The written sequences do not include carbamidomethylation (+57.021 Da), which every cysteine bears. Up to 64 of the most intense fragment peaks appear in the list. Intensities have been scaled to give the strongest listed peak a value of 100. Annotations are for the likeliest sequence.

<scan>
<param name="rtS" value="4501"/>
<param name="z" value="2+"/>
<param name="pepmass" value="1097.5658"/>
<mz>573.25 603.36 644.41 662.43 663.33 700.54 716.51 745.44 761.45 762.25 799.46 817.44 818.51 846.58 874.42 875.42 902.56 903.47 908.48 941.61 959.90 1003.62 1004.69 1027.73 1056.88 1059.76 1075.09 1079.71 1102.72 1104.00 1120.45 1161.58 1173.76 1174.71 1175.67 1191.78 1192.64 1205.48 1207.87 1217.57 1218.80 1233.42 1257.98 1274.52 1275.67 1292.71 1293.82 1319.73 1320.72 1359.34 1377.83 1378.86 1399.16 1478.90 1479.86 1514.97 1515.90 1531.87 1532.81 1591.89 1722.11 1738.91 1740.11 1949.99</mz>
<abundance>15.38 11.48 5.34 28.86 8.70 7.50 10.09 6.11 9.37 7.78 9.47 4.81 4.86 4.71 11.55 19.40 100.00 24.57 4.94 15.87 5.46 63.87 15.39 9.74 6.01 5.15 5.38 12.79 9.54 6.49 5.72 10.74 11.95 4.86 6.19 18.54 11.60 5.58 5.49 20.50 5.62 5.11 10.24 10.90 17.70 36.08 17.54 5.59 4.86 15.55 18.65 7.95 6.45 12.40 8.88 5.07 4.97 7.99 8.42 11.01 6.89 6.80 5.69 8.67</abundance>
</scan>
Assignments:
573.25,y5
902.56,y8
1003.62,y9
1102.72,y10
1217.57,y11
1377.83,y12
1478.90,y13
1591.89,y14
1738.91,y15
603.36,b6
716.51,b7
817.44,b8
1191.78,b11
1292.71,b12
799.46,b8-H2O
1173.76,b11-H2O
903.47,y8 isotope
1004.69,y9 isotope
1174.71,b11-H2O isotope
1192.64,b11 isotope
1293.82,b12 isotope
1378.86,y12 isotope
1479.86,y13 isotope
1740.11,y15 isotope
Best match: ALVTAFLTCDVTPTMDLVAR (0.90)
Modifications: only the fixed ones | Elemental formula: C96H160N24O30S2 | Intensity explained: 57% | Backbone bonds with an ion: 9 of 19 | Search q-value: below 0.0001 | Observed mass: 2193.117 Da

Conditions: The biological material was derived from Cutibacterium granulosum DSM 20700. The digesting enzyme was trypsin. MS/MS on Orbitrap Fusion Lumos, fragmentation by CID. Expect fragment mass errors of up to 0.5 m/z.